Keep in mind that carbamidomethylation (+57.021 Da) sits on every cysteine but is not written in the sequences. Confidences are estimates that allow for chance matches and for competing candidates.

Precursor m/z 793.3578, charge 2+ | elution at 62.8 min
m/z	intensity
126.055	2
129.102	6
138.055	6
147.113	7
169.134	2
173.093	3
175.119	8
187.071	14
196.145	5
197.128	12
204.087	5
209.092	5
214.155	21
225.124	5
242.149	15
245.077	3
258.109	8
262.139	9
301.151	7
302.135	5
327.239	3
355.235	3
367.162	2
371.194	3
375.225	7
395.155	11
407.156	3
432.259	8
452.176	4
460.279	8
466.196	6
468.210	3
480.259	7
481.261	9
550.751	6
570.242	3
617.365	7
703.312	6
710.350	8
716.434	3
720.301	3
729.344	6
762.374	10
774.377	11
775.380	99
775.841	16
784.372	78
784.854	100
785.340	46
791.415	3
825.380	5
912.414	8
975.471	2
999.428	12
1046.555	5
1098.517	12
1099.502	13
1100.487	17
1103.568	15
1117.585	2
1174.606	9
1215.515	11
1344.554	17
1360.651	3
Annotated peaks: y1-H2O 129.10 | y1 147.11 | a2 214.16 | b2-NH3 225.12 | b2 242.15 | b3 371.19 | y3 432.26 | b4-H2O 468.21 | y9++ 550.75 | b5-NH3 570.24 | y5 710.35 | b12++ 720.30 | parent-NH3++ 784.85 | y6 825.38 | y7 912.41 | y8 999.43 | y9 1100.49 | y10 1215.52 | y11 1344.55
Candidates:
1. QIEDTSSDYDREK (0.90)
Chemical formula: C64H100N18O29 | Precursor error: +6.7 ppm | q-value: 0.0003 | Precursor neutral mass: 1584.701 Da

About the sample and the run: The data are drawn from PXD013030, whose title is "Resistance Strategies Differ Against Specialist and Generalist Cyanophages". The sample: organism: Synechococcus; treatment: cyanophage infection. The digestion used trypsin. Acquired on Q Exactive with HCD.